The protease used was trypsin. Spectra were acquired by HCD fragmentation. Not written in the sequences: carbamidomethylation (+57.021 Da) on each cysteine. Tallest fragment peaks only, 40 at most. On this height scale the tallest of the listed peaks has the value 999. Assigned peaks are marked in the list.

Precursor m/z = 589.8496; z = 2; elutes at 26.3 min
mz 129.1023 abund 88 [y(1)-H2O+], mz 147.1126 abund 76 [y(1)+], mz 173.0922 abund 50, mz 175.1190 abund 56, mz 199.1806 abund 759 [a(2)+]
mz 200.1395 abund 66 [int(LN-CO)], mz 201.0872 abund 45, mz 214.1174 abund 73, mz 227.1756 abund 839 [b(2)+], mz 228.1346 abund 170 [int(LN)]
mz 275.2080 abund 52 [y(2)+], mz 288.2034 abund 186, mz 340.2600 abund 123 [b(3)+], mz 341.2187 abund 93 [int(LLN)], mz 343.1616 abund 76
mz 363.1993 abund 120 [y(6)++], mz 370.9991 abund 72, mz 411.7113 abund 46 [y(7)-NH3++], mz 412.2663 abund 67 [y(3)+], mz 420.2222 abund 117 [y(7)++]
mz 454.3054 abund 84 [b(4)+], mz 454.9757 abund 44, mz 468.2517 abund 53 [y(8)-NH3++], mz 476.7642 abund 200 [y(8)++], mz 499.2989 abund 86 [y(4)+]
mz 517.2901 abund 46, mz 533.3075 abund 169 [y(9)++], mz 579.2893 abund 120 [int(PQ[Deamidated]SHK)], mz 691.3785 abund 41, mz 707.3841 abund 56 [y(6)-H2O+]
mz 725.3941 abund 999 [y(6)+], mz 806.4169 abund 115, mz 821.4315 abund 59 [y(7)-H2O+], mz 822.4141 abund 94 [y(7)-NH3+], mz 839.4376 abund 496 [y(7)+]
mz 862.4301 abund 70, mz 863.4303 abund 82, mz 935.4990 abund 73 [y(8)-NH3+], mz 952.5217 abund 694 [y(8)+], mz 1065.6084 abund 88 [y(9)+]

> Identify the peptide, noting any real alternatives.
* ILLNPQ[Deamidated]SHKK	0.99

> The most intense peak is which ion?
The ion y(6)+ accounts for m/z 725.3941: the last 6 residues (PQSHKK), charge 1+.

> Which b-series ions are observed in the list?
b2, b3 and b4.

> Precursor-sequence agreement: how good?
Theoretical m/z = 589.8482, thus error = +2.3 ppm.

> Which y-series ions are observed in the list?
y1, y2, y3, y4, y6, y7, y8 and y9.